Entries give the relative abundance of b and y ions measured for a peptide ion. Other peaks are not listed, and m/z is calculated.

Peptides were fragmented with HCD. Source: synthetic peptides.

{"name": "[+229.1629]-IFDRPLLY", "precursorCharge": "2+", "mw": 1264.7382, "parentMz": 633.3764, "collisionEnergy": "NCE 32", "msms": [[182.081,13,"y1"],[295.165,19,"y2"],[343.254,38,"b1"],[381.229,45,"b4^2+"],[429.755,4,"b5^2+"],[486.297,26,"b6^2+"],[490.323,11,"b2"],[505.302,18,"y4"],[542.839,79,"b7^2+"],[605.350,100,"b3"],[661.403,92,"y5"],[761.451,17,"b4"],[776.430,9,"y6"],[858.503,19,"b5"],[923.499,72,"y7"],[971.588,13,"b6"],[1084.672,3,"b7"]]}

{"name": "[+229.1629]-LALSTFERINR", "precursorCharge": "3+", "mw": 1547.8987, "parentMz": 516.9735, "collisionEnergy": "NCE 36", "msms": [[175.119,80,"y1"],[279.677,57,"y4^2+"],[289.162,17,"y2"],[343.254,38,"b1"],[344.198,6,"y5^2+"],[402.246,39,"y3"],[414.291,100,"b2"],[417.733,8,"y6^2+"],[468.257,8,"y7^2+"],[511.773,9,"y8^2+"],[527.375,81,"b3"],[558.347,7,"y4"],[568.315,17,"y9^2+"],[574.337,35,"b8^2+"],[603.833,65,"y10^2+"],[614.407,60,"b4"],[630.879,9,"b9^2+"],[687.901,69,"b10^2+"],[715.455,50,"b5"],[862.524,10,"b6"],[935.506,3,"y7"],[991.566,16,"b7"],[1022.538,7,"y8"],[1135.622,2,"y9"],[1206.659,3,"y10"]]}

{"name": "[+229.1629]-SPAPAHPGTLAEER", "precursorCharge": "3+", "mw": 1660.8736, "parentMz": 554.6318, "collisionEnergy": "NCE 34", "msms": [[175.119,10,"y1"],[304.162,21,"y2"],[317.202,10,"b1"],[395.724,47,"b6^2+"],[433.204,2,"y3"],[436.727,54,"y8^2+"],[444.250,2,"b7^2+"],[472.761,4,"b8^2+"],[485.292,27,"b3"],[504.241,11,"y4"],[505.257,9,"y9^2+"],[523.285,3,"b9^2+"],[579.827,2,"b10^2+"],[582.345,2,"b4"],[589.302,3,"y11^2+"],[615.346,4,"b11^2+"],[617.325,6,"y5"],[653.382,100,"b5"],[673.347,3,"y13^2+"],[679.867,9,"b12^2+"],[718.373,8,"y6"],[744.388,2,"b13^2+"],[775.394,20,"y7"],[790.441,24,"b6"],[872.447,89,"y8"],[1009.506,1,"y9"]]}

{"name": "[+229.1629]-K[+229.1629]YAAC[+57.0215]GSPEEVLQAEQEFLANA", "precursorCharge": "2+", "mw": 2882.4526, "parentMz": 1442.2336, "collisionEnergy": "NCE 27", "msms": [[204.098,4,"y2"],[275.135,4,"y3"],[388.219,4,"y4"],[535.287,13,"y5"],[587.428,22,"b1"],[664.330,4,"y6"],[750.491,9,"b2"],[792.389,13,"y7"],[821.529,15,"b3"],[825.932,15,"b11^2+"],[882.474,17,"b12^2+"],[892.566,20,"b4"],[921.431,7,"y8"],[946.503,41,"b13^2+"],[982.022,33,"b14^2+"],[992.468,7,"y9"],[1046.543,35,"b15^2+"],[1052.596,13,"b5"],[1109.618,7,"b6"],[1110.572,48,"b16^2+"],[1120.527,9,"y10"],[1175.094,100,"b17^2+"],[1196.650,48,"b7"],[1233.611,4,"y11"],[1248.628,93,"b18^2+"],[1305.170,83,"b19^2+"],[1332.679,11,"y12"],[1340.688,67,"b20^2+"],[1397.710,24,"b21^2+"],[1422.745,9,"b9"],[1551.788,7,"b10"],[1650.856,11,"b11"],[1763.940,9,"b12"],[1891.999,4,"b13"]]}